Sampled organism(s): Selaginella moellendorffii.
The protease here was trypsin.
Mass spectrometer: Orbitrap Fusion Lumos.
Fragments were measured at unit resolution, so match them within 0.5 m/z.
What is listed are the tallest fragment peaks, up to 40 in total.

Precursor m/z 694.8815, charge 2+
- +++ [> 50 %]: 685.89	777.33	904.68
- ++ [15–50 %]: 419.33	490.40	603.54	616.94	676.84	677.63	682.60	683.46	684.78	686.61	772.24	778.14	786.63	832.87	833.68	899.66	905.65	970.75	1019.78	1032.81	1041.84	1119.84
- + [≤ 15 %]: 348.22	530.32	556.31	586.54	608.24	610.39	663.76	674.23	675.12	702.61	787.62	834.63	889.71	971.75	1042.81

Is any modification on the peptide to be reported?
None to report.

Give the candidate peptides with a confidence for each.
  GVLSQAMVLAASNK	99%

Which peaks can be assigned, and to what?
prec-H2O^2 (685.89); y9 (904.68); y6 (603.54); b9 (899.66); y8 (833.68); y5 (490.40); b10 (970.75); b11 (1041.84); b8 (786.63); y11 (1119.84); y4 (419.33); y9 13C (905.65); y10 (1032.81); y12^2 (616.94); y8 13C (834.63); b11 13C (1042.81); b10 13C (971.75); y6-NH3 (586.54); y7 (702.61); b8 13C (787.62)

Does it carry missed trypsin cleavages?
No, none.

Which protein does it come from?
methionine--tRNA ligase (SELMODRAFT_164891, D8QRU7), residues 693 to 706; number of other genes with the same peptide: 1.

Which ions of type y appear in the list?
y4, y5, y6, y7, y8, y9, y10, y11 and y12.

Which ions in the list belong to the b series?
b8, b9, b10 and b11.